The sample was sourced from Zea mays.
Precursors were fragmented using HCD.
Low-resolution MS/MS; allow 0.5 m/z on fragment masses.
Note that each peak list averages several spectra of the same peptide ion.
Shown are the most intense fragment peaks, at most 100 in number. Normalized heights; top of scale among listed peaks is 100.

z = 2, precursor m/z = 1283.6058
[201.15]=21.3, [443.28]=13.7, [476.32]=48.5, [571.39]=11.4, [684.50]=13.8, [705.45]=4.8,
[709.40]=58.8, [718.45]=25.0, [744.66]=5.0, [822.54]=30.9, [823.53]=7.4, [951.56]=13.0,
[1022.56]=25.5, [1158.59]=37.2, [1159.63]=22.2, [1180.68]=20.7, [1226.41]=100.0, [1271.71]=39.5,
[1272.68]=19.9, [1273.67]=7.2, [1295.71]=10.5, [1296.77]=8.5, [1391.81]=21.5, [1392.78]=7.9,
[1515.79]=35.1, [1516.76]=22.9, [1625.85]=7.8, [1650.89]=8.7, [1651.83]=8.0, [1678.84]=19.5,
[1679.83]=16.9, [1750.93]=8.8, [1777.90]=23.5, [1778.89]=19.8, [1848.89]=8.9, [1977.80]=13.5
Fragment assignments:
* 476.32 = y4
* 718.45 = y6
* 1180.68 = y10
* 1295.71 = y11
* 1226.41 = y21++
* 571.39 = b5
* 684.50 = b6
* 1158.59 = b10
* 1271.71 = b11
* 1515.79 = b13
* 1678.84 = b14
* 1777.90 = b15
* 1848.89 = b16
* 1391.81 = y12-NH3
* 1650.89 = a14
* 1159.63 = b10 isotope
* 1272.68 = b11 isotope
* 1296.77 = y11 isotope
* 1392.78 = y12-NH3 isotope
* 1516.76 = b13 isotope
* 1679.83 = b14 isotope
* 1778.89 = b15 isotope
Likeliest peptide: DGLRELEESEIDEYVAEIEAEK
P(correct): 0.99
Molecular formula: C109H172N26O45 | Residues whose order the peaks leave open: G2-E5, E7-E10, E17-I18, E19-K22